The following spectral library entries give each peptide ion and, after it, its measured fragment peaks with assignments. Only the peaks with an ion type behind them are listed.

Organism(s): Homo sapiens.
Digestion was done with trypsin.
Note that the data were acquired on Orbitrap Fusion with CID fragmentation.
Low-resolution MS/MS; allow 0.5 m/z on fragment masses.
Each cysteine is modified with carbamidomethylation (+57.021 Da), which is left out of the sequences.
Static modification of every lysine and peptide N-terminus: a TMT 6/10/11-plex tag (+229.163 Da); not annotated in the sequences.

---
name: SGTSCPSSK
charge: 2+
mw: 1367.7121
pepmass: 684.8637
mz: [317.26,376.29,447.39,463.31,475.31,550.33,562.33,647.47,648.58,675.76,694.38,722.32,723.33,807.41,894.46,906.38,993.49,995.55,1052.59,1053.61]
intensity: [13,24,9,18,18,10,23,96,20,100,23,50,10,22,20,9,12,13,21,11]
annotation: ["b1","y1","a3","y2","b3","y3","b4","y4","y4 M+1","prec-H2O++","a5","b5","b5 M+1","y5","y6","b7","b8","y7","y8","y8 M+1"]
How sure: 99%

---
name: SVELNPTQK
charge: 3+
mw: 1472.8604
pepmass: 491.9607
mz: [342.88,351.75,376.35,377.38,476.95,504.32,505.34,541.05,550.05,658.44,702.47,772.44,773.47]
intensity: [45,100,34,6,28,52,11,12,12,8,10,62,23]
annotation: ["y4-H2O++","y4++","y1","y1 M+1","b7-H2O++","y2","y2 M+1","b8-H2O++","b8++","b4","y4","b5","b5 M+1"]
How sure: 99%

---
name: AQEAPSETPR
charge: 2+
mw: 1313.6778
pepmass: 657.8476
mz: [429.26,530.32,558.27,559.15,629.35,648.67,686.39,757.38,886.33,942.58,1014.47,1043.51]
intensity: [13,12,35,16,24,100,21,37,13,19,20,16]
annotation: ["b2","a3","b3","b3 M+1","b4","prec-H2O++","y6","y7","y8","b7","y9","b8"]
How sure: 99%

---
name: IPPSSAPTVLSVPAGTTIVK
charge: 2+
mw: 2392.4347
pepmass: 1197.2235
mz: [475.29,711.47,754.57,782.48,847.64,997.63,1015.65,1016.82,1026.22,1079.63,1114.70,1201.80,1314.91,1360.80,1378.91,1379.87,1612.07,1613.05,1919.12]
intensity: [3,3,2,5,2,2,38,9,100,4,5,4,6,7,13,2,13,3,2]
annotation: ["y2","b5","a6","b6","y6","y8-H2O","y8","y8 M+1","y19++","b9","y9","y10","y11","b12-H2O","b12","b12 M+1","y14","y14 M+1","b18"]
How sure: 99%